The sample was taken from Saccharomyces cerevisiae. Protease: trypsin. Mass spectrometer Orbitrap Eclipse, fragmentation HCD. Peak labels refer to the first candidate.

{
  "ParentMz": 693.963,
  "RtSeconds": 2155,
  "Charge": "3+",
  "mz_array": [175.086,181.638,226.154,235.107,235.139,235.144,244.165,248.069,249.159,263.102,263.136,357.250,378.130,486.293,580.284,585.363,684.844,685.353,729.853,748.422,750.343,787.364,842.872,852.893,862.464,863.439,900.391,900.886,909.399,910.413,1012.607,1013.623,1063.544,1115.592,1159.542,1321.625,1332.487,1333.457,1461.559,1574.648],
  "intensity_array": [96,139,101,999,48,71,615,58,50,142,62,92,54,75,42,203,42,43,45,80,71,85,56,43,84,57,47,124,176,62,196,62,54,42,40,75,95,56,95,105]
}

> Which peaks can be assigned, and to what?
a2 235.107
y2 244.165
y5 585.363
y15++ 909.399
b2 263.102
y15-NH3++ 900.886
y2-H2O 226.154
b11 1332.487
y3 357.250
y13++ 787.364
y7 862.464
y6 748.422
y4 486.293
y11 1321.625
y14-H2O++ 842.872
y9 1063.544
b3 378.130
y4-NH3++ 235.139
y15-H2O++ 900.391
y12++ 729.853

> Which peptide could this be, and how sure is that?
{"DFDEN[+0.9840]HEESNNYVEIPK": 0.98}

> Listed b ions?
b2, b3 and b11.

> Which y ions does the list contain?
y2, y3, y4, y5, y6, y7, y9, y11, y12, y13 and y15.

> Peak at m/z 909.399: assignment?
At m/z 909.399: y15++, corresponding to the last 15 residues (DENHEESNNYVEIPK), charge 2+.